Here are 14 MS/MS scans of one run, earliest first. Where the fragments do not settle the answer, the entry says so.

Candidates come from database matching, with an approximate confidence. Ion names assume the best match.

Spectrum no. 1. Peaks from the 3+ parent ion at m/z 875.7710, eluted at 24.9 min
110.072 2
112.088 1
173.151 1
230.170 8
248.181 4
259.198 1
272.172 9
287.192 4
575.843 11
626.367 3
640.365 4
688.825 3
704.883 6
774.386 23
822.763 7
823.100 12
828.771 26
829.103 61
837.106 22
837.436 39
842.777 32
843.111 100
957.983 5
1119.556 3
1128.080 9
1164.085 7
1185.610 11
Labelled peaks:
| m/z | ion |
|---|---|
| 110.072 | imm. H |
| 112.088 | imm. R-NH3 |
| 230.170 | cleaved tag |
| 259.198 | a1 |
| 272.172 | y2 |
| 287.192 | b1 |
| 575.843 | b9++ |
| 640.365 | b10++ |
| 688.825 | y12-H3PO4++ |
| 704.883 | b11++ |
| 842.777 | parent-H3PO4+++ |
| 843.111 | parent-H3PO4+++ M+1 |
| 957.983 | b16-H2O++ |
| 1128.080 | b19-H3PO4++ |
Interpretation: [TMT6plex]-GPALTPIRDEEWGGHSPRS[Phospho]PR at M+1 (0.50); alternatively [TMT6plex]-GPALTPIRDEEWGGHS[Phospho]PRSPR at M+1 (0.40)
The fragments leave the site open.

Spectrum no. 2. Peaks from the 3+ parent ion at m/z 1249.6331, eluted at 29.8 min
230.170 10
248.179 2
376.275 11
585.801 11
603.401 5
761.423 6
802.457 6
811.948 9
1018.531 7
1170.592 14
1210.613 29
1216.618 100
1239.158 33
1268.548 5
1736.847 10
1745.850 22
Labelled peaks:
| m/z | ion |
|---|---|
| 230.170 | cleaved tag |
| 376.275 | y1 |
| 585.801 | b9-H3PO4++ |
| 603.401 | y3 |
| 761.423 | y9++ |
| 802.457 | b5 |
| 811.948 | y10++ |
| 1018.531 | y14++ |
| 1170.592 | b9-H3PO4 |
| 1239.158 | y19++ |
Interpretation: [TMT6plex]-LSSERPS[Phospho]SDGEGVVENGITTC[Carbamidomethyl]NGK[TMT6plex]EQVK[TMT6plex] at M+2 (0.60); alternatively [TMT6plex]-LSSERPSS[Phospho]DGEGVVENGITTC[Carbamidomethyl]NGK[TMT6plex]EQVK[TMT6plex] at M+2 (0.15); alternatively something else (0.25)
The fragments leave the site open.

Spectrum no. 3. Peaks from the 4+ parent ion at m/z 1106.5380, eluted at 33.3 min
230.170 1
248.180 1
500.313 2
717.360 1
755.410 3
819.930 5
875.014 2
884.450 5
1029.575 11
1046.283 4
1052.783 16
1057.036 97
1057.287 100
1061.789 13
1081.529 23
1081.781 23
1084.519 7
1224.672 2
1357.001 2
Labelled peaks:
| m/z | ion |
|---|---|
| 230.170 | cleaved tag |
| 500.313 | b2 |
| 717.360 | y9 |
| 755.410 | y16++ |
| 819.930 | y17++ |
| 875.014 | b13++ |
| 884.450 | y18++ |
| 1029.575 | b16++ |
| 1224.672 | y14 |
Interpretation: [TMT6plex]-NRPPLPAGTNSK[TMT6plex]GPPDFS[Phospho]S[Phospho]DEEREPTPVLGSGAAAAGR at M+2 (0.50); alternatively something else (0.50)

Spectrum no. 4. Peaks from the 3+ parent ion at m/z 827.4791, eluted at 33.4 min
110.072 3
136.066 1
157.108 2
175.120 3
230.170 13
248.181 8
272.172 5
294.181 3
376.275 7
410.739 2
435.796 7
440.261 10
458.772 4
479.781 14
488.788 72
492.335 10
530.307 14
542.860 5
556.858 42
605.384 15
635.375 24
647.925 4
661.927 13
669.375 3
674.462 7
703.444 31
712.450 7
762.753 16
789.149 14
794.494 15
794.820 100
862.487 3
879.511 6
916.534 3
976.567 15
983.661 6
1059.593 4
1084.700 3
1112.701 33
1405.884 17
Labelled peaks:
| m/z | ion |
|---|---|
| 157.108 | y1-H2O |
| 175.120 | y1 |
| 230.170 | cleaved tag |
| 272.172 | y2 |
| 435.796 | b4++ |
| 440.261 | y8++ |
| 479.781 | y9-H2O++ |
| 488.788 | y9++ |
| 492.335 | b5++ |
| 530.307 | y10-H3PO4++ |
| 556.858 | b6++ |
| 605.384 | b7++ |
| 635.375 | y12-H3PO4++ |
| 661.927 | b8++ |
| 669.375 | y6 |
| 674.462 | b2 |
| 703.444 | b9-H3PO4++ |
| 794.494 | parent-H3PO4+++ |
| 862.487 | y8-NH3 |
| 879.511 | y8 |
| 976.567 | y9 |
| 983.661 | b5 |
| 1059.593 | y10-H3PO4 |
| 1112.701 | b6 |
| 1405.884 | b9-H3PO4 |
Interpretation: [TMT6plex]-SK[TMT6plex]PVLEPLT[Phospho]PPLGSPRPR at M+1 (0.99)
Modifications: a TMT 6/10/11-plex tag on the N-terminus, a TMT 6/10/11-plex tag on K2 and phosphorylation on T9
Share of listed intensity explained: 68%
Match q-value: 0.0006

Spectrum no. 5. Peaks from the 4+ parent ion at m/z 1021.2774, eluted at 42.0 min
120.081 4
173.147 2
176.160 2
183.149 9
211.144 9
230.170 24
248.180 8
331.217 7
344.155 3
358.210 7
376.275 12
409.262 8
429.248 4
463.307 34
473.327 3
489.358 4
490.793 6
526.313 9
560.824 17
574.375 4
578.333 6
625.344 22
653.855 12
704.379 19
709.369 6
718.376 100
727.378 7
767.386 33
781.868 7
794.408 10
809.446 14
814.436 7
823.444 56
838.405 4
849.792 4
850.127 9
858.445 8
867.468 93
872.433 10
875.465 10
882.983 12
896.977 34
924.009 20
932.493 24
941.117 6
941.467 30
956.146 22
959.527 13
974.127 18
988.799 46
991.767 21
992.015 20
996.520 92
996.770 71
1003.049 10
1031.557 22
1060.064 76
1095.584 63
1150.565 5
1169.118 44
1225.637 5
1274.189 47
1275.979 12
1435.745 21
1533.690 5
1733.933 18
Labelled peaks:
| m/z | ion |
|---|---|
| 120.081 | imm. F |
| 183.149 | PL-CO internal |
| 211.144 | PL internal |
| 230.170 | cleaved tag |
| 331.217 | b1 |
| 358.210 | PLF internal |
| 376.275 | y1 |
| 409.262 | b3++ |
| 429.248 | PLFA internal |
| 463.307 | y2 |
| 490.793 | b4++ |
| 526.313 | b5++ |
| 560.824 | b6-H3PO4++ |
| 578.333 | y3 |
| 625.344 | b7-H3PO4++ |
| 653.855 | b8-H3PO4++ |
| 718.376 | b9-H3PO4++ |
| 794.408 | y5 |
| 823.444 | b11-H3PO4++ |
| 849.792 | y20+++ |
| 850.127 | y20+++ M+1 |
| 867.468 | y11++ |
| 872.433 | b11++ |
| 896.977 | b12-H3PO4++ |
| 924.009 | y12++ |
| 932.493 | b13-H3PO4++ |
| 959.527 | y13++ |
| 1003.049 | y14++ |
| 1031.557 | y15++ |
| 1060.064 | y16++ |
| 1095.584 | y17++ |
| 1169.118 | y18++ |
| 1274.189 | y20++ |
| 1435.745 | b9-H3PO4 |
| 1733.933 | y11 |
Interpretation: [TMT6plex]-TK[TMT6plex]EYAS[Phospho]EGEPLFAGGSAIPK[TMT6plex]EENLSEDSK[TMT6plex] at M+2 (0.99)
Modifications: a TMT 6/10/11-plex tag on the N-terminus, a TMT 6/10/11-plex tag on K2, phosphorylation on S6, a TMT 6/10/11-plex tag on K20 and a TMT 6/10/11-plex tag on K29
Share of listed intensity explained: 63%
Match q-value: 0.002

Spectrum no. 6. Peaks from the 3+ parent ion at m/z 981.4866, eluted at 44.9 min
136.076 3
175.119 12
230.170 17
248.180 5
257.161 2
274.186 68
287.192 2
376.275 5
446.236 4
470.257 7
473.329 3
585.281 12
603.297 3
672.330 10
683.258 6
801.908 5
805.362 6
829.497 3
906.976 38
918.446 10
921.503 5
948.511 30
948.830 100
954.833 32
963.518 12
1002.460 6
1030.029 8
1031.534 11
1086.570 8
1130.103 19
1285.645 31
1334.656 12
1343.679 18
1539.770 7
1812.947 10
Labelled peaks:
| m/z | ion |
|---|---|
| 136.076 | imm. Y |
| 175.119 | y1 |
| 230.170 | cleaved tag |
| 257.161 | y2-NH3 |
| 274.186 | y2 |
| 287.192 | b1 |
| 446.236 | y4 |
| 470.257 | b3-H3PO4 |
| 585.281 | b4-H3PO4 |
| 672.330 | y6 |
| 683.258 | b4 |
| 801.908 | y12++ |
| 805.362 | b6-H3PO4 |
| 906.976 | y14++ |
| 918.446 | b7-H3PO4 |
| 921.503 | b13-H3PO4++ |
| 963.518 | y15++ |
| 1002.460 | y9 |
| 1030.029 | b15-H3PO4++ |
| 1031.534 | b8-H3PO4 |
| 1086.570 | b16-H3PO4++ |
| 1130.103 | y18++ |
| 1285.645 | b20-H3PO4++ |
| 1812.947 | y14 |
Interpretation: [TMT6plex]-GNS[Phospho]DGYIIPINK[TMT6plex]EGC[Carbamidomethyl]IPEGDVR at M+1 (0.99)
Modifications: a TMT 6/10/11-plex tag on the N-terminus, phosphorylation on S3, a TMT 6/10/11-plex tag on K12 and carbamidomethylation on C15
Share of listed intensity explained: 59%
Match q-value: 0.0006

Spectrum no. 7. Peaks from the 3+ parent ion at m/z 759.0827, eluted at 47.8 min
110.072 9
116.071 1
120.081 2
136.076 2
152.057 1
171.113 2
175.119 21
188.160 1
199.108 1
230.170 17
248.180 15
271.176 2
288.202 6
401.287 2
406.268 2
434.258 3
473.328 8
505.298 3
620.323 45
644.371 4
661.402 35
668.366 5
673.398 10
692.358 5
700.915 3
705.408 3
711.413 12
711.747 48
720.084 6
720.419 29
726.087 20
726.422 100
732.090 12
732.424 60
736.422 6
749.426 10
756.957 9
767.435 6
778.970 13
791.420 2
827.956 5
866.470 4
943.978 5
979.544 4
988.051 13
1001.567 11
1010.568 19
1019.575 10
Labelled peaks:
| m/z | ion |
|---|---|
| 120.081 | imm. F |
| 136.076 | imm. Y |
| 175.119 | y1 |
| 230.170 | cleaved tag |
| 271.176 | y2-NH3 |
| 288.202 | y2 |
| 401.287 | y3 |
| 406.268 | a2 |
| 434.258 | b2 |
| 505.298 | b3 |
| 620.323 | b4 |
| 644.371 | y5-NH3 |
| 661.402 | y5 |
| 673.398 | b9++ |
| 726.087 | parent-H3PO4+++ |
| 726.422 | parent-H3PO4+++ M+1 |
| 778.970 | y12-H3PO4++ |
| 827.956 | y12++ |
| 1001.567 | b15-H3PO4++ |
Interpretation: [TMT6plex]-GFADIPTGK[TMT6plex]TS[Phospho]PYILR at M+1 (0.90); alternatively [TMT6plex]-GFADIPTGK[TMT6plex]T[Phospho]SPYILR at M+1 (0.05)
The fragments leave the site open.
Modifications: a TMT 6/10/11-plex tag on the N-terminus, a TMT 6/10/11-plex tag on K9 and phosphorylation on S11
Share of listed intensity explained: 49%

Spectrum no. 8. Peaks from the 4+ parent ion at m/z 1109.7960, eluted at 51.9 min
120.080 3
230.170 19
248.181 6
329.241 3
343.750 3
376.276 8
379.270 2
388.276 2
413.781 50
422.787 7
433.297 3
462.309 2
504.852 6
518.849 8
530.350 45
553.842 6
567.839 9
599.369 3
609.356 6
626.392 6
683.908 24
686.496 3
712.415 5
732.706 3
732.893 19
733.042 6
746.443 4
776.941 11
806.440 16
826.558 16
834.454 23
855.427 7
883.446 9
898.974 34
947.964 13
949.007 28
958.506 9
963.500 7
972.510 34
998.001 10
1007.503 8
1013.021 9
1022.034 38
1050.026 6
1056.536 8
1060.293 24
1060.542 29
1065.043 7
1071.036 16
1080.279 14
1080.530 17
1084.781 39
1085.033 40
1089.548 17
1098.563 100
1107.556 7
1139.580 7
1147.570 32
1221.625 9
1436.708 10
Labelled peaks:
| m/z | ion |
|---|---|
| 120.080 | imm. F |
| 230.170 | cleaved tag |
| 329.241 | b1 |
| 343.750 | b2++ |
| 376.276 | y1 |
| 379.270 | b3++ |
| 413.781 | b4-H3PO4++ |
| 433.297 | y2 |
| 462.309 | b5-H3PO4++ |
| 518.849 | b6-H3PO4++ |
| 530.350 | y3 |
| 567.839 | b6++ |
| 599.369 | y4-H3PO4 |
| 609.356 | b7-H2O++ |
| 626.392 | b8-H3PO4++ |
| 683.908 | b9-H3PO4++ |
| 686.496 | b2 |
| 712.415 | b10-H3PO4++ |
| 732.893 | b9++ |
| 746.443 | y5-H3PO4 |
| 776.941 | b11-H3PO4++ |
| 806.440 | y10-H3PO4++ |
| 826.558 | b4-H3PO4 |
| 834.454 | b12-H3PO4++ |
| 855.427 | y10++ |
| 883.446 | b12++ |
| 898.974 | b13-H3PO4++ |
| 947.964 | b13++ |
| 949.007 | y13-H3PO4++ |
| 972.510 | b14-H3PO4++ |
| 998.001 | y13++ |
| 1022.034 | b15-H3PO4++ |
| 1050.026 | y15-H3PO4++ |
| 1071.036 | b15++ |
| 1084.781 | parent-H3PO4++++ |
| 1085.033 | parent-H3PO4++++ M+1 |
| 1098.563 | y16-H3PO4++ |
| 1139.580 | y8-H3PO4 |
| 1147.570 | y16++ |
| 1221.625 | y18-H3PO4++ |
| 1436.708 | y22-H3PO4++ |
Interpretation: [TMT6plex]-VK[TMT6plex]AS[Phospho]PITNDGEDEFVPSDGLDK[TMT6plex]DEYTFS[Phospho]PGK[TMT6plex] at M+2 (0.98)
Modifications: a TMT 6/10/11-plex tag on the N-terminus, a TMT 6/10/11-plex tag on K2, phosphorylation on S4, a TMT 6/10/11-plex tag on K22, phosphorylation on S28 and a TMT 6/10/11-plex tag on K31
Share of listed intensity explained: 79%

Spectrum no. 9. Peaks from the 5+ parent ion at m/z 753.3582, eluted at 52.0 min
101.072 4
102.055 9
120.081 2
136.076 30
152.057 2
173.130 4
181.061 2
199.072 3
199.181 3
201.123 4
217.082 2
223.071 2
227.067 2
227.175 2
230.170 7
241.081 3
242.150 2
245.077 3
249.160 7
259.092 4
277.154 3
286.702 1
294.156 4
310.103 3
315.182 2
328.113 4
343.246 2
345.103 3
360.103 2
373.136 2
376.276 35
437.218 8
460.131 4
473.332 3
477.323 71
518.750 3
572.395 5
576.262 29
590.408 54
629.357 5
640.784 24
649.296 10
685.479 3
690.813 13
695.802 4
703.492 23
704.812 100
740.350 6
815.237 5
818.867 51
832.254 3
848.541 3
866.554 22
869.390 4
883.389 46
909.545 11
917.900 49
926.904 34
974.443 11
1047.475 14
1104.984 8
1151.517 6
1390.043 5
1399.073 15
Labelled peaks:
| m/z | ion |
|---|---|
| 101.072 | imm. Q |
| 102.055 | imm. E |
| 136.076 | imm. Y |
| 173.130 | SL-CO internal |
| 199.072 | ES-H2O internal |
| 199.181 | IL-CO internal |
| 201.123 | SL internal |
| 217.082 | ES internal |
| 227.067 | DE-H2O internal |
| 227.175 | IL internal |
| 230.170 | cleaved tag |
| 241.081 | EE-H2O internal |
| 242.150 | LQ internal |
| 245.077 | DE internal |
| 249.160 | YI-CO internal |
| 259.092 | EE internal |
| 277.154 | YI internal |
| 286.702 | y3-H2O++ |
| 315.182 | b3++ |
| 343.246 | y4-H2O++ |
| 345.103 | DDN internal |
| 360.103 | DED internal |
| 373.136 | QDE internal |
| 376.276 | y1 |
| 437.218 | b5++ |
| 460.131 | DDND internal |
| 477.323 | y2 |
| 518.750 | b6++ |
| 572.395 | y3-H2O |
| 576.262 | b7++ |
| 590.408 | y3 |
| 629.357 | b3 |
| 640.784 | b8++ |
| 685.479 | y4-H2O |
| 695.802 | b9-H2O++ |
| 703.492 | y4 |
| 704.812 | b9++ |
| 818.867 | b11++ |
| 848.541 | y5-H2O |
| 866.554 | y5 |
| 883.389 | b12++ |
| 917.900 | b13-H2O++ |
| 926.904 | b13++ |
| 974.443 | b14-H2O++ |
| 1047.475 | b15++ |
| 1104.984 | b16++ |
| 1151.517 | b7 |
| 1399.073 | b21++ |
Interpretation: [TMT6plex]-RQDEDYDEQVEESLQDEDDNDVYILTK[TMT6plex] at M+1 (0.99)
Modifications: a TMT 6/10/11-plex tag on the N-terminus and a TMT 6/10/11-plex tag on K27
Share of listed intensity explained: 90%
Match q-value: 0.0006

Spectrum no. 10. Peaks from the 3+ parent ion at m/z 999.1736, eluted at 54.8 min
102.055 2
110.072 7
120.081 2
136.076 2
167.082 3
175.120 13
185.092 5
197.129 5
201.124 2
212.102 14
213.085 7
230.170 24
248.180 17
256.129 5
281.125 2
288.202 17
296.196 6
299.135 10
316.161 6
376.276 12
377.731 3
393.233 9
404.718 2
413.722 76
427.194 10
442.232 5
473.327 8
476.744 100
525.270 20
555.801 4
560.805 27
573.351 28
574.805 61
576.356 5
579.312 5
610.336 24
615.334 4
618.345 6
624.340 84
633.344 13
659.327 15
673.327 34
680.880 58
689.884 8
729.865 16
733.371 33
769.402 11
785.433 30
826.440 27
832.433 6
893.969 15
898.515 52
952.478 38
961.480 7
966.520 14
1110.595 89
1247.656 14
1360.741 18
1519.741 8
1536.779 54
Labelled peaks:
| m/z | ion |
|---|---|
| 175.120 | y1 |
| 185.092 | PD-CO internal |
| 197.129 | PV internal |
| 212.102 | PN internal |
| 213.085 | PD internal |
| 230.170 | cleaved tag |
| 281.125 | PNS-H2O internal |
| 288.202 | y2 |
| 296.196 | PVV internal |
| 299.135 | PNS internal |
| 404.718 | b7-H2O++ |
| 413.722 | b7++ |
| 427.194 | PNSQ internal |
| 442.232 | b8++ |
| 476.744 | b9-H3PO4++ |
| 525.270 | b10-H3PO4++ |
| 555.801 | y9++ |
| 573.351 | y4 |
| 574.805 | b11-H3PO4++ |
| 624.340 | b12-H3PO4++ |
| 673.327 | b12++ |
| 680.880 | b13-H3PO4++ |
| 729.865 | b13++ |
| 785.433 | y6 |
| 826.440 | b7 |
| 893.969 | b17-H3PO4++ |
| 898.515 | y7 |
| 952.478 | b9-H3PO4 |
| 1110.595 | y9 |
| 1360.741 | b13-H3PO4 |
| 1519.741 | y13-NH3 |
| 1536.779 | y13 |
Interpretation: [TMT6plex]-GRGGPGDGS[Phospho]PVVLPNSQPDLPDVWLR at M+1 (0.99)
Modifications: a TMT 6/10/11-plex tag on the N-terminus and phosphorylation on S9
Share of listed intensity explained: 78%
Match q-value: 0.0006

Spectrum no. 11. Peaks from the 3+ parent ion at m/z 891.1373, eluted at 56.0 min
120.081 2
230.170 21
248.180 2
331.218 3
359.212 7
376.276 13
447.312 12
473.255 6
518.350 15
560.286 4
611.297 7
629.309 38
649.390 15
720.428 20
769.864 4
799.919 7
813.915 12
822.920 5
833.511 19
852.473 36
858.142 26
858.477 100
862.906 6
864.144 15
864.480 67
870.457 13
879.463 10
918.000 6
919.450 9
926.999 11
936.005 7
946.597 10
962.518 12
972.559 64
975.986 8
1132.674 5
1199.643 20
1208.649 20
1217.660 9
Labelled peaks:
| m/z | ion |
|---|---|
| 230.170 | cleaved tag |
| 331.218 | a1 |
| 359.212 | b1 |
| 376.276 | y1 |
| 447.312 | y2 |
| 473.255 | b2 |
| 518.350 | y3 |
| 560.286 | b3 |
| 629.309 | b4-H3PO4 |
| 649.390 | y4 |
| 720.428 | y5 |
| 769.864 | b9++ |
| 813.915 | b10-H3PO4++ |
| 833.511 | y6 |
| 858.142 | parent-H3PO4+++ |
| 858.477 | parent-H3PO4+++ M+1 |
| 862.906 | b10++ |
| 870.457 | b11-H3PO4++ |
| 919.450 | b11++ |
| 926.999 | b12-H3PO4++ |
| 946.597 | y7 |
| 962.518 | b13-H3PO4++ |
| 972.559 | y13++ |
| 975.986 | b12++ |
| 1132.674 | y8 |
Interpretation: [TMT6plex]-ENSS[Phospho]PENK[TMT6plex]NWLLAMAAK[TMT6plex] at M+1 (0.98)
Modifications: a TMT 6/10/11-plex tag on the N-terminus, phosphorylation on S4, a TMT 6/10/11-plex tag on K8 and a TMT 6/10/11-plex tag on K17
Share of listed intensity explained: 68%
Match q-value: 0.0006

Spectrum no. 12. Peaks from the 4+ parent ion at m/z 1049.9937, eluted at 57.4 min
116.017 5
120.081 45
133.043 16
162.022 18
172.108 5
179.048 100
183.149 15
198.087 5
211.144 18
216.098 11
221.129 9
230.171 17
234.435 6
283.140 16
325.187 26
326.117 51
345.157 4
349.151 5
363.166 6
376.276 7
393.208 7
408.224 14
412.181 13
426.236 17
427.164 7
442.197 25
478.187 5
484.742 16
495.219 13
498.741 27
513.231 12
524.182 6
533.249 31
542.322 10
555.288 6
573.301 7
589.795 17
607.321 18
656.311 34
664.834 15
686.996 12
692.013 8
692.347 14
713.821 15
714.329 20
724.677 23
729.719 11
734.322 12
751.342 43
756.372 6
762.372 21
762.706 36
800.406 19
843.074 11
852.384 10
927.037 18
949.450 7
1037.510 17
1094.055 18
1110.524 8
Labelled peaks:
| m/z | ion |
|---|---|
| 120.081 | imm. F |
| 133.043 | imm. C(cam) |
| 179.048 | y1 |
| 183.149 | PL-CO internal |
| 198.087 | NT-H2O internal |
| 211.144 | PL internal |
| 216.098 | NT internal |
| 230.171 | cleaved tag |
| 283.140 | PGQ internal |
| 325.187 | PLN internal |
| 326.117 | y2 |
| 345.157 | NTF-H2O internal |
| 349.151 | FNS internal |
| 363.166 | NTF internal |
| 393.208 | b5-H3PO4++ |
| 412.181 | PGQE internal |
| 426.236 | TPLN internal |
| 427.164 | y3 |
| 442.197 | b5++ |
| 498.741 | b6++ |
| 513.231 | PGQET internal |
| 524.182 | y4-NH3 |
| 533.249 | b7-H2O++ |
| 542.322 | b3-H3PO4 |
| 573.301 | PLNTF internal |
| 589.795 | b8-H2O++ |
| 607.321 | b9-H3PO4++ |
| 656.311 | b9++ |
| 664.834 | b10-H3PO4++ |
| 713.821 | b10++ |
| 724.677 | b14+++ |
| 734.322 | y6-NH3 |
| 751.342 | y6 |
| 762.372 | b15+++ |
| 762.706 | b15+++ M+1 |
| 843.074 | b17+++ |
| 852.384 | y7 |
| 1094.055 | b15-H3PO4++ |
Interpretation: [TMT6plex]-RSS[Phospho]ENLSLDDC[Carbamidomethyl]NK[TMT6plex]NLIEGFNSPGQETPLNTFC[Carbamidomethyl] at M+2 (0.45); alternatively [TMT6plex]-RS[Phospho]SENLSLDDC[Carbamidomethyl]NK[TMT6plex]NLIEGFNSPGQETPLNTFC[Carbamidomethyl] at M+2 (0.35); alternatively something else (0.20)
The fragments leave the site open.

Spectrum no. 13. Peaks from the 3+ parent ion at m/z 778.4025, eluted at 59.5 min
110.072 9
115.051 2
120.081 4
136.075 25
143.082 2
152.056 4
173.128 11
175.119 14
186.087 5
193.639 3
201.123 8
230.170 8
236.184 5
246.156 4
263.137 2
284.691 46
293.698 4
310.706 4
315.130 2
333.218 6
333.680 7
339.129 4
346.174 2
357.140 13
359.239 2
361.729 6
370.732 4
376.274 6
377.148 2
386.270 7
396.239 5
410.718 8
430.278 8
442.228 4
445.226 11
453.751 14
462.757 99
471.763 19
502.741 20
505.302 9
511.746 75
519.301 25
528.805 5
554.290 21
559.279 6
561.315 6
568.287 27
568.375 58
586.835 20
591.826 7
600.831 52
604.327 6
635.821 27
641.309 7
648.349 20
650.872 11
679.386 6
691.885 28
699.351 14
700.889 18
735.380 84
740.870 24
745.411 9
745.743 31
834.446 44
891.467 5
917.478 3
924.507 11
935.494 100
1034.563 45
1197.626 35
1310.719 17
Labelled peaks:
| m/z | ion |
|---|---|
| 136.075 | imm. Y |
| 173.128 | VT-CO internal |
| 175.119 | y1 |
| 193.639 | b1++ |
| 201.123 | VT internal |
| 230.170 | cleaved tag |
| 246.156 | y2 |
| 263.137 | YV internal |
| 284.691 | b3-H3PO4++ |
| 333.218 | b4-H3PO4++ |
| 333.680 | b3++ |
| 357.140 | PGSD internal |
| 359.239 | y3 |
| 361.729 | b5-H3PO4++ |
| 377.148 | SSMA internal |
| 386.270 | b1 |
| 410.718 | b5++ |
| 430.278 | y4 |
| 445.226 | b6-H2O++ |
| 462.757 | b7-H3PO4++ |
| 502.741 | b7-H2O++ |
| 511.746 | b7++ |
| 519.301 | b8-H3PO4++ |
| 559.279 | b8-H2O++ |
| 561.315 | y5 |
| 568.287 | b8++ |
| 568.375 | b3-H3PO4 |
| 600.831 | b9-H3PO4++ |
| 641.309 | b9-NH3++ |
| 648.349 | y6 |
| 699.351 | b10++ |
| 700.889 | b11-H3PO4++ |
| 735.380 | y7 |
| 740.870 | b11-H2O++ |
| 745.411 | parent-H3PO4+++ |
| 745.743 | parent-H3PO4+++ M+1 |
| 834.446 | y8 |
| 917.478 | y9-H2O |
| 924.507 | b7-H3PO4 |
| 935.494 | y9 |
| 1034.563 | y10 |
| 1197.626 | y11 |
| 1310.719 | y12 |
Interpretation: [TMT6plex]-RLS[Phospho]PGSDIYVTVSSMALAR at M+1 (0.99)
Modifications: a TMT 6/10/11-plex tag on the N-terminus and phosphorylation on S3
Share of listed intensity explained: 81%
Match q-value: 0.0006

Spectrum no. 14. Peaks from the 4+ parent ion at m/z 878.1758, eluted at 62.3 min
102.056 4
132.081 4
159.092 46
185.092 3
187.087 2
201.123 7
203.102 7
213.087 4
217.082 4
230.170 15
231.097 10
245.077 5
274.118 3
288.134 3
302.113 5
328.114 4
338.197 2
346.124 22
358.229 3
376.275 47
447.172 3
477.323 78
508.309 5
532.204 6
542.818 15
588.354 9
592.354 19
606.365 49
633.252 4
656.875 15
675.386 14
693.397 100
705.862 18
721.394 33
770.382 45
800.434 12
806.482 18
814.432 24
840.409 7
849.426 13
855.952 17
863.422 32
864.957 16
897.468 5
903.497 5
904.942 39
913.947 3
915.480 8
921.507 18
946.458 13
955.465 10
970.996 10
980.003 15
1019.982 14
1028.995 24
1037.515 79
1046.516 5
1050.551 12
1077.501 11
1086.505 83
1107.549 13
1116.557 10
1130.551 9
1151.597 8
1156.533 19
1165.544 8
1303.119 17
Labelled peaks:
| m/z | ion |
|---|---|
| 102.056 | imm. E |
| 159.092 | imm. W |
| 185.092 | TT-H2O internal |
| 201.123 | LS internal |
| 203.102 | TT internal |
| 213.087 | TE-H2O internal |
| 217.082 | SE internal |
| 230.170 | cleaved tag |
| 231.097 | TE internal |
| 245.077 | ED internal |
| 274.118 | DW-CO internal |
| 288.134 | WT internal |
| 302.113 | DW internal |
| 328.114 | TED-H2O internal |
| 338.197 | y4-H2O++ |
| 346.124 | TED internal |
| 358.229 | b2 |
| 376.275 | y1 |
| 447.172 | TTED internal |
| 477.323 | y2 |
| 508.309 | b5++ |
| 532.204 | TEDW internal |
| 542.818 | b6-H3PO4++ |
| 588.354 | y3-H2O |
| 592.354 | b7-H3PO4++ |
| 606.365 | y3 |
| 656.875 | b8-H3PO4++ |
| 675.386 | y4-H2O |
| 693.397 | y4 |
| 705.862 | b8++ |
| 721.394 | b9-H3PO4++ |
| 770.382 | b9++ |
| 806.482 | y5 |
| 814.432 | b10-H3PO4++ |
| 863.422 | b10++ |
| 864.957 | b11-H3PO4++ |
| 903.497 | y6-H2O |
| 904.942 | b11-H2O++ |
| 913.947 | b11++ |
| 915.480 | b12-H3PO4++ |
| 921.507 | y6 |
| 955.465 | b12-H2O++ |
| 980.003 | b13-H3PO4++ |
| 1019.982 | b13-H2O++ |
| 1028.995 | b13++ |
| 1037.515 | b14-H3PO4++ |
| 1050.551 | y7 |
| 1077.501 | b14-H2O++ |
| 1086.505 | b14++ |
| 1130.551 | b15-H3PO4++ |
| 1151.597 | y8 |
| 1303.119 | b18-H3PO4++ |
Interpretation: [TMT6plex]-GAWK[TMT6plex]NS[Phospho]VEEWTTEDWTEDLSETK[TMT6plex] at M+1 (0.99)
Modifications: a TMT 6/10/11-plex tag on the N-terminus, a TMT 6/10/11-plex tag on K4, phosphorylation on S6 and a TMT 6/10/11-plex tag on K23
Share of listed intensity explained: 88%
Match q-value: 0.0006

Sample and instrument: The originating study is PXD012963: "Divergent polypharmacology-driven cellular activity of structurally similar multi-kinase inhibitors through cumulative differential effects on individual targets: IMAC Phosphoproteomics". The origin of the sample is Homo sapiens. The study compares two structurally related multi-kinase inhibitors, foretinib and cabozantinib, in lung cancer cells to explain their different anticancer activity. This dataset holds IMAC phosphoproteomics of H1155 cells treated with either drug or DMSO in duplicate, with all six samples combined in one TMT 6-plex pool and split into fractions. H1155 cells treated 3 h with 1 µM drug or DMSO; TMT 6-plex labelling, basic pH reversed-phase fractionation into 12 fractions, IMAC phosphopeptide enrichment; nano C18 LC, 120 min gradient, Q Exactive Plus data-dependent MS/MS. Sample details: strain: NCI-H1155; material: cells; health: lung cancer cell line; dose: 1 µM; time: 3 h; extract: IMAC phosphopeptide enrichment; tmt channels: DMSO vehicle, foretinib, cabozantinib (duplicates each). Digestion protease: trypsin.